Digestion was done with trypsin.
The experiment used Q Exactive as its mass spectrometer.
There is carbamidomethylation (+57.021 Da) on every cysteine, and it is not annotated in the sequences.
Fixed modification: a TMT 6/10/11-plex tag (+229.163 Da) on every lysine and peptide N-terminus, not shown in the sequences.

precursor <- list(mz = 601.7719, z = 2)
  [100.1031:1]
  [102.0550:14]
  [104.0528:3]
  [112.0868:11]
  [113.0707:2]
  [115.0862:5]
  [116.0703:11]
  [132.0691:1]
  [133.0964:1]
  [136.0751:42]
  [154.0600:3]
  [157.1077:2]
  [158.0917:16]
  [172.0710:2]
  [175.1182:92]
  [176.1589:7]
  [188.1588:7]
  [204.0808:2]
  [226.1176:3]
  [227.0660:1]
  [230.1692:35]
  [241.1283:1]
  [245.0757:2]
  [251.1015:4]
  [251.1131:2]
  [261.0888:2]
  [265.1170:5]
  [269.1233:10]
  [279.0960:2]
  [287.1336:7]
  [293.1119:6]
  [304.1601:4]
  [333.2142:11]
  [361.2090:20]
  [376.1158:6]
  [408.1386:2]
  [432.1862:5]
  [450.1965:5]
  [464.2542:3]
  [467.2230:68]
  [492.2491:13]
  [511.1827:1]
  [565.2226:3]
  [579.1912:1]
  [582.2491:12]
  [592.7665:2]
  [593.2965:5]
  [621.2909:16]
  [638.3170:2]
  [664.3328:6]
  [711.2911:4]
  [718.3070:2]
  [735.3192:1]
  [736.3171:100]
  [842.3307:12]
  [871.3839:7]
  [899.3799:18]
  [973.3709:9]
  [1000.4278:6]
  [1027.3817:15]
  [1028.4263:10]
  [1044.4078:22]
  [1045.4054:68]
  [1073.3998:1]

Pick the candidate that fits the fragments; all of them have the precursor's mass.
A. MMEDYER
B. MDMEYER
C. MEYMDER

A, namely MMEDYER. Counting the matched b and y ions gives 12 for A, 8 for B and 6 for C.

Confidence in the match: very high
Ions assigned: 175.1182 y1; 304.1601 y2; 467.2230 y3; 582.2491 y4; 711.2911 y5; 842.3307 y6; 361.2090 b1; 492.2491 b2; 621.2909 b3; 736.3171 b4; 899.3799 b5; 1028.4263 b6; 157.1077 y1-H2O; 158.0917 y1-NH3; 287.1336 y2-NH3; 450.1965 y3-NH3; 565.2226 y4-NH3; 718.3070 b4-H2O; 333.2142 a1; 464.2542 a2; 593.2965 a3; 871.3839 a5; 1000.4278 a6; 592.7665 prec-H2O^2+; 227.0660 ED-H2O internal; 245.0757 ED internal; 251.1015 DY-CO internal; 261.0888 ME internal; 265.1170 YE-CO internal; 279.0960 DY internal; 293.1119 YE internal; 376.1158 MED internal; 408.1386 EDY internal; 102.0550 imm(E); 104.0528 imm(M); 112.0868 imm(R-NH3); 136.0751 imm(Y); 230.1692 intact tag